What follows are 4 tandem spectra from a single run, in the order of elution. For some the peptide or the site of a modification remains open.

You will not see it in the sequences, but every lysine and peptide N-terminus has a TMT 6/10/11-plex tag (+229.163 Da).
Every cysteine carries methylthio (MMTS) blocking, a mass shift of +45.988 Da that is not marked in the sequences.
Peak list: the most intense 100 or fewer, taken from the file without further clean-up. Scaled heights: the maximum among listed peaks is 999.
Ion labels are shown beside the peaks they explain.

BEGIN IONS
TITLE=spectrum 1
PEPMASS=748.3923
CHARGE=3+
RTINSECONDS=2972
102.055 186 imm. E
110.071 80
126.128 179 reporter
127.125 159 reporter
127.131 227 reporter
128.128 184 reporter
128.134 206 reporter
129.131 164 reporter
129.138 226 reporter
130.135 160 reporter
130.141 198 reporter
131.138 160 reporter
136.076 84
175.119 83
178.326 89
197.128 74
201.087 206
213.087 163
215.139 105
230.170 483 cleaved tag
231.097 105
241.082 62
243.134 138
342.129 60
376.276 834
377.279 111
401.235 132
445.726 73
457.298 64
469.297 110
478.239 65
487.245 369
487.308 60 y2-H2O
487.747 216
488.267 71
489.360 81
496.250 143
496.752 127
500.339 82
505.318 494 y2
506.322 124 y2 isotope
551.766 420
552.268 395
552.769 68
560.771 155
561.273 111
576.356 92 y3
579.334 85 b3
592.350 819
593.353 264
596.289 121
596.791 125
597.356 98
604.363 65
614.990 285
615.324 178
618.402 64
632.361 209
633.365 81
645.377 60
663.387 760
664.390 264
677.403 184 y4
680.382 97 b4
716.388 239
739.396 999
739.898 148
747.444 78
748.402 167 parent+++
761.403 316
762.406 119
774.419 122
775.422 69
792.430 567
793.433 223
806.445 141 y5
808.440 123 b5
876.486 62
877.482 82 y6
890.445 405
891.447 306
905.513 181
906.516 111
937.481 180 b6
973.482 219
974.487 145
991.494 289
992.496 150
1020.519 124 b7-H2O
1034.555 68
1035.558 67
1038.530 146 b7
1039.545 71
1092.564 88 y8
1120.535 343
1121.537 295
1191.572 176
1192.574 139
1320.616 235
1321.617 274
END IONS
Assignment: TFTTQETITNAETAKE 0.90
Monoisotopic mass: 2242.1735 Da; Precursor error: -8.2 ppm; Peptide ends: one end was not made by the enzyme

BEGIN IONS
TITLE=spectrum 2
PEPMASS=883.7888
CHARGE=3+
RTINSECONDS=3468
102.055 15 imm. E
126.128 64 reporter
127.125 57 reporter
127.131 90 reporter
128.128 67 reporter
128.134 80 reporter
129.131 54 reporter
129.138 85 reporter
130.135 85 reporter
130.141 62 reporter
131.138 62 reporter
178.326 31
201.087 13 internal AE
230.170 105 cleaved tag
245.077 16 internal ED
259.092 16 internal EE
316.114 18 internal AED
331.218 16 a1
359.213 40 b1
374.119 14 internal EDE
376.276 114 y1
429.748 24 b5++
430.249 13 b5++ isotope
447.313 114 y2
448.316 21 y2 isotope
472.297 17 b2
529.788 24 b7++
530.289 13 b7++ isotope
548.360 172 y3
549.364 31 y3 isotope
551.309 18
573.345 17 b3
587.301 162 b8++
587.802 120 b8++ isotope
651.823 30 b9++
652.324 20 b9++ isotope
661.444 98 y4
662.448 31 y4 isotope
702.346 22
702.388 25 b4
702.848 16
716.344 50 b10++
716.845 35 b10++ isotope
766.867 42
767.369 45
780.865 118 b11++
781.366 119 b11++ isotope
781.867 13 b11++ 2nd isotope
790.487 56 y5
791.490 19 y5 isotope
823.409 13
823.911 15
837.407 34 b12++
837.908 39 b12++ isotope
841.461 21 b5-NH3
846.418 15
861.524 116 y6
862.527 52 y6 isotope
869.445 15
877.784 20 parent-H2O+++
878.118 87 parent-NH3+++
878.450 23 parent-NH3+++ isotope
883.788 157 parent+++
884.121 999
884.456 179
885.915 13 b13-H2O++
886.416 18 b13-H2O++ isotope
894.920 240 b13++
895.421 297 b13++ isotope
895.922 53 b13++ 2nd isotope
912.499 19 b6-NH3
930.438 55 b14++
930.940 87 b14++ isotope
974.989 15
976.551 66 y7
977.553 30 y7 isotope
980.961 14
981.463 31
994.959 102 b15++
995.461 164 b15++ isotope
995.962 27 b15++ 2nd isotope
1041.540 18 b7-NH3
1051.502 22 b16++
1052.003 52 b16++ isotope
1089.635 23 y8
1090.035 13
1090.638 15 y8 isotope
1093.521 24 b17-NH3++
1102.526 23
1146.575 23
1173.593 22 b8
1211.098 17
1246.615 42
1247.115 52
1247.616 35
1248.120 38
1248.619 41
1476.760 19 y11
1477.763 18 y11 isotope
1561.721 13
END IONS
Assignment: ELTERAEDEEEIN[+0.9840]AELTAK 0.99
Monoisotopic mass: 2648.3434 Da; Precursor error: +0.4 ppm; Species: Mus musculus

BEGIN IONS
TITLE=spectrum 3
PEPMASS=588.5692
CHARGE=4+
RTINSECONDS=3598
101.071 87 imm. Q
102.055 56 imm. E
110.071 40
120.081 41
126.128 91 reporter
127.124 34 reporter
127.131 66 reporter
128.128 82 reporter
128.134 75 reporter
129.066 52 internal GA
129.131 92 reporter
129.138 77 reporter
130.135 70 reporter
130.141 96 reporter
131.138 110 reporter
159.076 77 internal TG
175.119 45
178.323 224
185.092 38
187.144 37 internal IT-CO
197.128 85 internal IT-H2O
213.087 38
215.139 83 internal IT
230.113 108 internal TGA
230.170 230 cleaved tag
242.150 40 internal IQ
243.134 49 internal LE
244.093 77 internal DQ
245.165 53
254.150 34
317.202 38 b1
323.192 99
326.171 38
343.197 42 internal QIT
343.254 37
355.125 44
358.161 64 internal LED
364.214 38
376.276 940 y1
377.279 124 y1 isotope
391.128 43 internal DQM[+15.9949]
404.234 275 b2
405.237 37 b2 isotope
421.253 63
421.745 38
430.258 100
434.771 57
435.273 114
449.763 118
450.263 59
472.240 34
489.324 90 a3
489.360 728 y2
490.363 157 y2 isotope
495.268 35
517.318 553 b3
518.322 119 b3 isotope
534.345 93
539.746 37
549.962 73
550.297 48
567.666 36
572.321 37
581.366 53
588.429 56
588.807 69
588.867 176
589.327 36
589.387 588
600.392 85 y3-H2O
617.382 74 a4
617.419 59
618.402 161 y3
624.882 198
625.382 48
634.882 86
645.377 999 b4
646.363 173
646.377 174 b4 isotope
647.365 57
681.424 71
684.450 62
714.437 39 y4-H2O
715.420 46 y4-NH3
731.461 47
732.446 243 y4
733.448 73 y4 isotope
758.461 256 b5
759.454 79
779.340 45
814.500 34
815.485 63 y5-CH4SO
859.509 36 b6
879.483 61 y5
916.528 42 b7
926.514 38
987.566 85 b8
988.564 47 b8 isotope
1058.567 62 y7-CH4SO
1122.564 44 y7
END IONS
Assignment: SSIQITGALEDQM[+15.9949]NQ[+0.9840]LK 0.55 / SSIQITGALEDQM[+15.9949]N[+0.9840]QLK 0.40
The doubt is over which residue is modified.
Species: Mus musculus

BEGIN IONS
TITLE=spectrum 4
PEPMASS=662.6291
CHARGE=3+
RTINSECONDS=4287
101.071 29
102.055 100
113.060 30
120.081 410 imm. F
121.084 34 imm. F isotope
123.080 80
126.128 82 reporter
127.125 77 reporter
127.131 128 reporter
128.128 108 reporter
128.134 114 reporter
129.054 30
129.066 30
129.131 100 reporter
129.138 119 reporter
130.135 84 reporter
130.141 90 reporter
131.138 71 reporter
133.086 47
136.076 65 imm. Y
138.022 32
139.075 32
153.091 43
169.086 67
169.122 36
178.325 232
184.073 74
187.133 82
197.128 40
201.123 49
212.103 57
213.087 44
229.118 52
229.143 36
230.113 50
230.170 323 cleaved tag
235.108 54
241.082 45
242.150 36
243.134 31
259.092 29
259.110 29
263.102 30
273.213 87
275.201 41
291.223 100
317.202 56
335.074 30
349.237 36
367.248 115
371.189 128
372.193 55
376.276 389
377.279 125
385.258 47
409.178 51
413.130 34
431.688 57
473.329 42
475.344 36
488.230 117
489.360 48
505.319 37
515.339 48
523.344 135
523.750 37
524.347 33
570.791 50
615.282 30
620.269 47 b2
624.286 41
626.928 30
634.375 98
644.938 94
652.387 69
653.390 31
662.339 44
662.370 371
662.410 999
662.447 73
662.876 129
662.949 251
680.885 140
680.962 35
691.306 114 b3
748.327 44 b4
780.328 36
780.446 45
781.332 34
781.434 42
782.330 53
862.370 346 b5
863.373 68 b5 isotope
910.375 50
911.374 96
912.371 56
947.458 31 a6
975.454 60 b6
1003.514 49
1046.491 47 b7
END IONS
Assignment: Y[+79.9663]FAGNLASGGAAGATSLC 0.75 / something unlisted 0.25

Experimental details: This sample is of Mus musculus origin. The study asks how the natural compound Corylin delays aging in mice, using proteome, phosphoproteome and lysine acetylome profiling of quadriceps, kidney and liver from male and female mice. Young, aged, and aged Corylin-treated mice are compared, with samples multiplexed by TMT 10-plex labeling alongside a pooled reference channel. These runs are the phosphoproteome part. Conditions of this sample: strain: C57BL/6J; material: quadriceps muscle; extract: TiO2 phosphopeptide enrichment (acetyl-lysine flow-through); sex: male; mixed groups: young, aged, aged + Corylin, pooled reference. The proteins were cleaved with trypsin. Analysis was carried out on Orbitrap Fusion Lumos.